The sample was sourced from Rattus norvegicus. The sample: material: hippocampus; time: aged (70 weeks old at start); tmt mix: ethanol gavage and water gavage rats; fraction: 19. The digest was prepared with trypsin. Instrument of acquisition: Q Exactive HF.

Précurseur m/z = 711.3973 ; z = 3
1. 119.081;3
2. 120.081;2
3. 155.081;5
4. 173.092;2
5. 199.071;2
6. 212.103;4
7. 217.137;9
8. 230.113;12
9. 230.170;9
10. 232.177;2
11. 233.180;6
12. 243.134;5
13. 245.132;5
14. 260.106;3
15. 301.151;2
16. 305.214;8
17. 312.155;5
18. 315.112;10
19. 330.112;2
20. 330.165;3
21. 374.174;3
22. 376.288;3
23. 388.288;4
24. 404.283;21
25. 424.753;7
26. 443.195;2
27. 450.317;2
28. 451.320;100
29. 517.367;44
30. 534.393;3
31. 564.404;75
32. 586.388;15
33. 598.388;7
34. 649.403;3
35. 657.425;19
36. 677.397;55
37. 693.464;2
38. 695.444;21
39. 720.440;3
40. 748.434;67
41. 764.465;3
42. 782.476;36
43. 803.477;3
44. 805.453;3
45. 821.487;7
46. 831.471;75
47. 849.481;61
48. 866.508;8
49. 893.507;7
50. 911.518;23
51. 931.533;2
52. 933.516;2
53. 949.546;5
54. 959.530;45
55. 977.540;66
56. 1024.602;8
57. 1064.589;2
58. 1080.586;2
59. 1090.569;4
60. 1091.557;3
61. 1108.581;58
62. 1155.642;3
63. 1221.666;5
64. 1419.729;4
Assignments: 451.32 = y1, 564.40 = y2, 695.44 = y3, 782.48 = y4, 911.52 = y5, 1024.60 = y6, 1155.64 = y7, 404.28 = b1, 517.37 = b2, 677.40 = b3, 748.43 = b4, 849.48 = b5, 977.54 = b6, 1108.58 = b7, 1221.67 = b8, 764.47 = y4-18, 893.51 = y5-18, 831.47 = b5-18, 959.53 = b6-18, 1090.57 = b7-18, 1091.56 = b7-17, 1419.73 = b10-18, 376.29 = a1, 649.40 = a3, 720.44 = a4, 821.49 = a5, 949.55 = a6, 1080.59 = a7, 155.08 = AT-18 internal, 173.09 = AT internal, 212.10 = TQ-18 internal, 217.14 = ML-28 internal, 230.11 = TQ internal, 243.13 = LE internal, 245.13 = ML internal, 260.11 = QM internal, 301.15 = ATQ internal, 312.16 = LES-18 internal, 330.17 = LES internal, 374.17 = MLE internal, 305.21 = tag ion
Rank 1: [+304.2071]-VIC[+57.0215]ATQMLESMIK[+304.2071] [very strong, 99%]
Chemical formula: C80[13C]14H164N18[15N]4O26S3
Calculated monoisotopic mass: 2131.1700 Da
Intensity explained: 88%
Cleavages seen: 12 of 12
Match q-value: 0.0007
Measured neutral mass: 2131.170 Da